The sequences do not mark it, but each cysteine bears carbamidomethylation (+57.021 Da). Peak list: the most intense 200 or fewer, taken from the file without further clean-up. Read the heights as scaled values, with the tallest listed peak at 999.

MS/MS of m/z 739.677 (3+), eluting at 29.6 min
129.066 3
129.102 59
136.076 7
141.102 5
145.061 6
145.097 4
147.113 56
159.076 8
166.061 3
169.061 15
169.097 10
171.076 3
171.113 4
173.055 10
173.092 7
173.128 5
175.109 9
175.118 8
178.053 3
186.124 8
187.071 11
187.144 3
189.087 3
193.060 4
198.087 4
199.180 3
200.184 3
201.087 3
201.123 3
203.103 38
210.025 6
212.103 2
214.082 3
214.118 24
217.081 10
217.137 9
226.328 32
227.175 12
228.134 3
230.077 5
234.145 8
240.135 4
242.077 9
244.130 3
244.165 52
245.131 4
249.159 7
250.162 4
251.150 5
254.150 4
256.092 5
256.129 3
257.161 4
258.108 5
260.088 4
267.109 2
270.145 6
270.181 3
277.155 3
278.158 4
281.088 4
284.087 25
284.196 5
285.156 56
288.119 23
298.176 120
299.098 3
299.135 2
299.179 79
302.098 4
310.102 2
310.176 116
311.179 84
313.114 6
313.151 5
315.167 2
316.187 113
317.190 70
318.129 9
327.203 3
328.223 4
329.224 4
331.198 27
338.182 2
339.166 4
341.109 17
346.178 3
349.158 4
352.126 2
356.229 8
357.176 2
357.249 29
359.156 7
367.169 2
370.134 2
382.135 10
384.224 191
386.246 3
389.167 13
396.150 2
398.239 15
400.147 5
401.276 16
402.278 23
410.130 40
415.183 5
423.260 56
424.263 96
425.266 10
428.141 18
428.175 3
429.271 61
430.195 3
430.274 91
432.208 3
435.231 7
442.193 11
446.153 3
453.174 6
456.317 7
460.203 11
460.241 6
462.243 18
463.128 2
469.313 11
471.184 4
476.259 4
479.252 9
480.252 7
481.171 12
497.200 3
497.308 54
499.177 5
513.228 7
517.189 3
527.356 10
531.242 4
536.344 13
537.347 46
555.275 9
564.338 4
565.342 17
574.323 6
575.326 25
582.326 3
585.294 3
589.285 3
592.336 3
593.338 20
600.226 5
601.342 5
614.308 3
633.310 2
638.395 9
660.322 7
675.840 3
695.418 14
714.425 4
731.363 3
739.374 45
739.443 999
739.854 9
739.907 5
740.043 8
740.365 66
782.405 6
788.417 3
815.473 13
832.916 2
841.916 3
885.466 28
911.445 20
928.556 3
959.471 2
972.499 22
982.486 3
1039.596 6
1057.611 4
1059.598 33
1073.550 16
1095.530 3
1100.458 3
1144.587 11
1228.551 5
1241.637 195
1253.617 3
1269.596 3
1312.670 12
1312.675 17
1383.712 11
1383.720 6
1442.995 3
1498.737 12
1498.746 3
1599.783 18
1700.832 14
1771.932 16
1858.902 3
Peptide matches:
  EGDGSATTDAAPATSPKAEEPSK (99%)
Calculated monoisotopic mass: 2216.0081 Da
Cleavages seen: 21 of 22
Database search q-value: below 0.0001
Taxon: Rattus norvegicus
Measured neutral mass: 2216.009 Da
Order not fixed by the main ion series: E1-G2
Ion assignments: y1-H2O+ 129.10, y1+ 147.11, a2+ 159.08, b2-H2O+ 169.06, b2+ 187.07, internal GDG 230.08, y2+ 234.15, internal AAP 240.14, internal DGS-H2O 242.08, internal DAA 258.11, internal DGS 260.09, internal PAT 270.15, b3-H2O+ 284.09, internal TDA 288.12, b3+ 302.10, internal TTD 318.13, y3+ 331.20, b4-H2O+ 341.11, internal PATS 357.18, internal TDAA 359.16, internal SPKA 384.22, internal ATTD 389.17, b5-H2O+ 428.14, b5+ 446.15, y4+ 460.24, b6-H2O+ 499.18, b6+ 517.19, internal PKAEE 555.28, internal PATSPK 582.33, y5+ 589.29, b7-H2O+ 600.23, y6+ 660.32, y7+ 788.42, y17-H2O++ 841.92, y8+ 885.47, y9+ 972.50, y10+ 1073.55, y11+ 1144.59, y12+ 1241.64, y13+ 1312.68, y14+ 1383.71, y15+ 1498.74, y16+ 1599.78, y17+ 1700.83, y19+ 1858.90

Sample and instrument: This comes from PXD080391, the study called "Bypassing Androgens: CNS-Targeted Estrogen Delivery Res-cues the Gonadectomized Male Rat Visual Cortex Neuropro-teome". Species of origin: Rattus norvegicus. Conditions of this sample: strain: Brown Norway; material: visual cortex; treatment: orchiectomy. Digest: trypsin. The peptides were measured on Orbitrap Exploris 480.